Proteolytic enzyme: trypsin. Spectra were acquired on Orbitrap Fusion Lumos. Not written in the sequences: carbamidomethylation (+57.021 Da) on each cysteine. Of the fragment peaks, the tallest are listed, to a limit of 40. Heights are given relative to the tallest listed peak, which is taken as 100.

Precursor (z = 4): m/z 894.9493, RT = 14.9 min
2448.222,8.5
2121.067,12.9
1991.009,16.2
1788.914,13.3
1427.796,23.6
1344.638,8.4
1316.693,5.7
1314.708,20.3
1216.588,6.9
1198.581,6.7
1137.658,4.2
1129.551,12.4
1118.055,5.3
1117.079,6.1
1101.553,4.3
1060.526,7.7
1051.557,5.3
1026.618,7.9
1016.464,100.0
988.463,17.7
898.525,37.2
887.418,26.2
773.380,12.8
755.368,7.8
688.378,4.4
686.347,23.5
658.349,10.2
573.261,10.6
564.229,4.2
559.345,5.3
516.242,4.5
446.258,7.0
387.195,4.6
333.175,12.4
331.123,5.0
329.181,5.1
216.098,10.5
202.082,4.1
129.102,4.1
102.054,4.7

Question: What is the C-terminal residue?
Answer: Lysine, written K.

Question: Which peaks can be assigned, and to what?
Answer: y3 (333.175); y4 (446.258); y5 (559.345); y6 (688.378); y8 (898.525); y9 (1026.618); y11 (1314.708); y12 (1427.796); y17 (1991.009); y18^2 (1060.526); y19^2 (1117.079); y21 (2448.222); b3 (387.195); b4 (516.242); b5 (573.261); b6 (686.347); b7 (773.380); b8 (887.418); b9 (1016.464); b10 (1129.551); b11 (1216.588); b12 (1344.638); y1-H2O (129.102); y10-NH3 (1137.658); b7-H2O (755.368); b11-H2O (1198.581); a6 (658.349); a9 (988.463); a10 (1101.553); internal-SN (202.082); internal-SQ (216.098); internal-ISQ (329.181); internal-SNE (331.123); imm E (102.054)

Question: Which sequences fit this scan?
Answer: RTEEGISNEISQLESDDFVICQKPLELLGEK
Estimated confidence: 99%

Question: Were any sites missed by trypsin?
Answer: Missed cleavages: 1; C-terminal to R1.

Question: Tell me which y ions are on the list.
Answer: y3, y4, y5, y6, y8, y9, y11, y12, y17, y18, y19 and y21.

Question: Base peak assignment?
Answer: For m/z 1016.464, the assignment is b9: the first 9 residues (RTEEGISNE), charge 1+.